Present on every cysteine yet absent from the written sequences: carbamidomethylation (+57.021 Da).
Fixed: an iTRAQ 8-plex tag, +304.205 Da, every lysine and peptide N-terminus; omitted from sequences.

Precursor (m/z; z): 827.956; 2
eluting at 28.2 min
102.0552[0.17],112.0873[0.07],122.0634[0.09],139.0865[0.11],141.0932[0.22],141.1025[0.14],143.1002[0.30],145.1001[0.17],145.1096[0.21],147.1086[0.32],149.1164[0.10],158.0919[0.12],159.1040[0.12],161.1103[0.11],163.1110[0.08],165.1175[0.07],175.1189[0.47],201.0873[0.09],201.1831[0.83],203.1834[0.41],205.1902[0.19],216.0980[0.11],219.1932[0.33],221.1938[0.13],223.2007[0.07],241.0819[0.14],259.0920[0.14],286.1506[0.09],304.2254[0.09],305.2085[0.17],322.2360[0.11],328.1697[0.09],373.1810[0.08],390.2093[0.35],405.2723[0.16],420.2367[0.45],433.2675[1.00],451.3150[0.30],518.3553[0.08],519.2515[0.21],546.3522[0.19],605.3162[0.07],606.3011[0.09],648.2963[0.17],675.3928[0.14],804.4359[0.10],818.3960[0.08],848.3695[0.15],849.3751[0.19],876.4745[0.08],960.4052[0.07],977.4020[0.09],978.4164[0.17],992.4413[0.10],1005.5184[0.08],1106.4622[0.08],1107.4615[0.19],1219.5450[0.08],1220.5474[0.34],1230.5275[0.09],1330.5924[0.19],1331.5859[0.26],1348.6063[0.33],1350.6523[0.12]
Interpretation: N[+0.9840]ADQEELVK (prob. 0.30)
Neutral mass: 1653.897 Da
Peak labels: 102.0552 (imm(E)); 420.2367 (b1); 451.3150 (y1); 606.3011 (b3); 992.4413 (b6)

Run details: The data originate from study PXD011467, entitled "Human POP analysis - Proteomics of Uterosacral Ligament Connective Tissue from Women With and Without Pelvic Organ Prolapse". Sample organism: Homo sapiens. Experimental condition: material: uterosacral ligament connective tissue. The peptides result from digestion with trypsin. The instrument used was Q Exactive.